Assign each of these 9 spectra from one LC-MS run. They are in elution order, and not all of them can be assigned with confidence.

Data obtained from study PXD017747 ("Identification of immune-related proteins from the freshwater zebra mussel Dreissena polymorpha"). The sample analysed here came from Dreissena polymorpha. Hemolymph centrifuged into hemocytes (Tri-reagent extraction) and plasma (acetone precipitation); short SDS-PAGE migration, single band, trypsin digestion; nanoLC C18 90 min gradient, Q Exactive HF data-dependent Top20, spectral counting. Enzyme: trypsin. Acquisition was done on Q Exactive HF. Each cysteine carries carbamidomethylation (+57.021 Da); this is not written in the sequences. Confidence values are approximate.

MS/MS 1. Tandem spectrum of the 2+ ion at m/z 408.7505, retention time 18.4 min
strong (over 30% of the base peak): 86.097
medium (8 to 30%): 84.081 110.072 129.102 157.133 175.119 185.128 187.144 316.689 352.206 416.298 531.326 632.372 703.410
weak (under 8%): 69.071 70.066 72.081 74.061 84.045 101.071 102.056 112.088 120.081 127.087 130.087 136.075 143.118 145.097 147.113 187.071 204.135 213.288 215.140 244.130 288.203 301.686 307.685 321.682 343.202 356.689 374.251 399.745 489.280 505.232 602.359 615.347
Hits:
  LATDKLR, high, 95%
Peak assignments: imm(L/I) (86.10), a2 (157.13), y3 (416.30), y5 (632.37), y1 (175.12), imm(K-17) (84.08), b2 (185.13), y4 (531.33), y5(2+) (316.69), y6(2+) (352.21), y6 (703.41), y6-18(2+) (343.20), imm(T) (74.06), y2 (288.20), imm(R-17) (112.09), y5-18(2+) (307.69), internal DK (244.13), parent-18(2+) (399.75), y5-17 (615.35)

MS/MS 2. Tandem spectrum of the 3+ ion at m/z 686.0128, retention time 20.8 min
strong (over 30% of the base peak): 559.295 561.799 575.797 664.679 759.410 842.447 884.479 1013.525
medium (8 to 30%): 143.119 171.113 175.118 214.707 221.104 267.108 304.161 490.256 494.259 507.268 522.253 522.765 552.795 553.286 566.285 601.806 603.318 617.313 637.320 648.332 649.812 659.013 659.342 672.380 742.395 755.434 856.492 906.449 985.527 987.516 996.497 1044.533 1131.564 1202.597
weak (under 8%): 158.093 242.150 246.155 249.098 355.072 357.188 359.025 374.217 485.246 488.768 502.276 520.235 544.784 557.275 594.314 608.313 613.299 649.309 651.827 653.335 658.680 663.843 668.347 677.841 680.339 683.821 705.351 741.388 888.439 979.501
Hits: unidentified
A peptide near this m/z would explain some peaks: VAASGPELKSEER/2 at m/z 686.86, with b2 (171.11), y1 (175.12), b3 (242.15), y2 (304.16), y4 (520.24), y5 (648.33), y8 (987.52), y9 (1044.53), y10 (1131.56), y11 (1202.60)

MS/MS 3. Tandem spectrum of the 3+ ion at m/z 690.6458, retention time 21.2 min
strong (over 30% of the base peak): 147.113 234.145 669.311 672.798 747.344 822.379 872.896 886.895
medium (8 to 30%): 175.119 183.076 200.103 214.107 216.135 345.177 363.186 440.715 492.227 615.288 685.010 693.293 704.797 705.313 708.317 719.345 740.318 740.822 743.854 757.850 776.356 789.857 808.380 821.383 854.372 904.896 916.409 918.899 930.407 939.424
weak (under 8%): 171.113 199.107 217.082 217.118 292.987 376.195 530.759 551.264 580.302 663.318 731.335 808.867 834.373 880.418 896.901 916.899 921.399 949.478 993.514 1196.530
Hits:
  AQFERDM[Oxidation]AGRDDAVEESK, high, 90%
Peak assignments: y2 (234.15), parent-64(3+) (669.31), y1 (147.11), b6 (747.34), y2-18 (216.14), b15(2+) (854.37), y3-18 (345.18), b2 (200.10), b16(2+) (918.90), a6 (719.35), b5-17 (615.29), b13(2+) isotope (740.82), b13(2+) (740.32), b2-17 (183.08), b14(2+) (789.86), b12(2+) (704.80), y3 (363.19), y4 (492.23), y2-17 (217.12)

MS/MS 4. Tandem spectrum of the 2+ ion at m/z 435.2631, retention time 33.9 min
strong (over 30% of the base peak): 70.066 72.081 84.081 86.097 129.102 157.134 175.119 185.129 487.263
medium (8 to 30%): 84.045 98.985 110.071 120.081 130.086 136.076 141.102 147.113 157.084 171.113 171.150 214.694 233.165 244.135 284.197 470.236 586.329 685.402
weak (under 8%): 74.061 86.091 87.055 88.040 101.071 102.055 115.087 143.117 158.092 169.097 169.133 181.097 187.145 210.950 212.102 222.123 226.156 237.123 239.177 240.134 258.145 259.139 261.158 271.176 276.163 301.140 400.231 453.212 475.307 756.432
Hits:
  LAVVPNTR, high, 95%
Peak assignments: imm(L/I) (86.10), imm(P) (70.07), y4 (487.26), b2 (185.13), y1 (175.12), imm(V) (72.08), a2 (157.13), y6 (685.40), y5 (586.33), y4(2+) (244.14), y4-17 (470.24), b3 (284.20), internal AV (171.11), imm(T) (74.06), y7 (756.43), y1-17 (158.09), internal PN (212.10), internal AV-28 (143.12), imm(N) (87.06), y2-17 (259.14)

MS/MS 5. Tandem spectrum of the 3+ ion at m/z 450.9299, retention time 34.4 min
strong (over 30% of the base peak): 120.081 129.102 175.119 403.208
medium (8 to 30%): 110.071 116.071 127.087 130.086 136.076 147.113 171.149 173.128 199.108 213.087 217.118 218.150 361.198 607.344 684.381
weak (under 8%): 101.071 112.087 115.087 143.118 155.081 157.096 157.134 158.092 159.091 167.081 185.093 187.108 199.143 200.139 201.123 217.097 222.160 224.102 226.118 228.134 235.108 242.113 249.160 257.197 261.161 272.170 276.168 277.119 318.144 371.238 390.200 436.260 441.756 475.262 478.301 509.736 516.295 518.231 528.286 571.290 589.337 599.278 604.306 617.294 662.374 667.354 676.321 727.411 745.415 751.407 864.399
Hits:
  KKPDFKEFLAK, moderate, 80%
Peak assignments: b2(2+) (129.10), imm(F) (120.08), y1-17 (130.09), y1 (147.11), y2 (218.15), y5 (607.34), y2-17 (201.12), b2 (257.20), y4 (478.30), b6-17 (727.41), y5-18 (589.34), y2-18 (200.14), y7(2+) (441.76), internal EFL (390.20), internal PDFKE (617.29)

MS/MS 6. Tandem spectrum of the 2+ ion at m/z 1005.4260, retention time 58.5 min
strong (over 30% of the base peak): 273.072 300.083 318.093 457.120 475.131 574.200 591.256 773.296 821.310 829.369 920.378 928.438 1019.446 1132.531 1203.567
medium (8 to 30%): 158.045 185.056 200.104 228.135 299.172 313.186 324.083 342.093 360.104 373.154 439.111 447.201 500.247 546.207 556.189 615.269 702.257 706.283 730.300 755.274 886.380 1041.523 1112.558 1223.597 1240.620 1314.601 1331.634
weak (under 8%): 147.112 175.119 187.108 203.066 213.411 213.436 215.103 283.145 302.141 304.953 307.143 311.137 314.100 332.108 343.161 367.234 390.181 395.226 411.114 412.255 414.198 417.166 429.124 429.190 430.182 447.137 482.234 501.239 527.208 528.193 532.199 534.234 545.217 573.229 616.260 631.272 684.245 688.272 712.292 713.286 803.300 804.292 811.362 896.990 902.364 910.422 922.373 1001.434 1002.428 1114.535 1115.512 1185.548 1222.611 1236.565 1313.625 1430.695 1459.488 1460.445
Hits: unassigned

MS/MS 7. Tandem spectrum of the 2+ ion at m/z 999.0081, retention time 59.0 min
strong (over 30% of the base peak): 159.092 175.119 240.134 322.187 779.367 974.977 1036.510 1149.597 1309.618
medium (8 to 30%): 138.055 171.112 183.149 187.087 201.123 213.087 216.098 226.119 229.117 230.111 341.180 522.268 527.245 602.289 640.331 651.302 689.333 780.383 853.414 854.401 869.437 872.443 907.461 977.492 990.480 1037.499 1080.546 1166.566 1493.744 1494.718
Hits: no peptide assigned

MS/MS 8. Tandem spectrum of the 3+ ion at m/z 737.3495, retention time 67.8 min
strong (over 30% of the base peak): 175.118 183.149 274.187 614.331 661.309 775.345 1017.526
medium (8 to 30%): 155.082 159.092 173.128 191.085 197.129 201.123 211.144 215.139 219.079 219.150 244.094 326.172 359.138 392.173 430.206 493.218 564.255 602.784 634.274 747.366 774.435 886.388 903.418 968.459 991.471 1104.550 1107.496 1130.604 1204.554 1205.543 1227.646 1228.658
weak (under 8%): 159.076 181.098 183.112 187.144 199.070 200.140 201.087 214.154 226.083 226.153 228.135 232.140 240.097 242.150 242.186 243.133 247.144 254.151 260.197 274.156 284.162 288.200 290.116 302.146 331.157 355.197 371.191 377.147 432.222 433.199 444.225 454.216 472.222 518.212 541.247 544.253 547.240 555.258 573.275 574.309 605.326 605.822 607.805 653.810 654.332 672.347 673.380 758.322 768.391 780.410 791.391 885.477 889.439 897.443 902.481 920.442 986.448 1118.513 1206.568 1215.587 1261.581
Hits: unassigned

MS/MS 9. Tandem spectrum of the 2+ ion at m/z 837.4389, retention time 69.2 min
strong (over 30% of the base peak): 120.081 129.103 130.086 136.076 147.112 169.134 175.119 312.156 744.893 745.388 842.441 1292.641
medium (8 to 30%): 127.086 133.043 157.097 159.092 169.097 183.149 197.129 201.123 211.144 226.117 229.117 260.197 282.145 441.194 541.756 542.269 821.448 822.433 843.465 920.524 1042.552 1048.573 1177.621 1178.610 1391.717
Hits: no reliable match